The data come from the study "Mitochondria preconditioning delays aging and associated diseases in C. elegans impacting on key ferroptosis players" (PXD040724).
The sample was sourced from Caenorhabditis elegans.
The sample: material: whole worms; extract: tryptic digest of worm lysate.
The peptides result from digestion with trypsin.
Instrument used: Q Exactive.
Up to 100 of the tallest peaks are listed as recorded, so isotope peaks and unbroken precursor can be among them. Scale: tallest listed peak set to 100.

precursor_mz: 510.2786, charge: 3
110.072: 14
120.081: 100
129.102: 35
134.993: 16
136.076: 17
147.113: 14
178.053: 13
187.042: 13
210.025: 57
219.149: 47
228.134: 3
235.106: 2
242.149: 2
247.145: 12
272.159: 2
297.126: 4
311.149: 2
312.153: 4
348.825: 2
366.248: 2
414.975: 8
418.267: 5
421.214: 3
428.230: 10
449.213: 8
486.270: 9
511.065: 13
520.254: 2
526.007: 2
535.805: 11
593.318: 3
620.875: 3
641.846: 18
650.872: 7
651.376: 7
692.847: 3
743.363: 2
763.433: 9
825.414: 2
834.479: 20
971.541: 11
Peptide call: VFPDVHATMITGIK - secure, 99%
Mods: none | Elemental formula: C70H113N17O19S | Calculated mass: 1527.8119 Da | Error: +1.3 ppm | Matched intensity: 65% | Cleavages seen: 8 of 13 | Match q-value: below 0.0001 | Species: Caenorhabditis elegans | Order taken from the database: V1-F2, T8-I10, T11-I13
Peak assignments:
120.081	imm(F)
219.149	a2
129.102	y1-H2O
834.479	y8
641.846	y12^2
147.113	y1
110.072	imm(H)
247.145	b2
535.805	y10^2
971.541	y9
428.230	y12^3
763.433	y7
486.270	y9^2
449.213	internal PDVH
418.267	y4
312.153	internal PDV
593.318	y11^2
520.254	internal PDVHA
272.159	internal ITG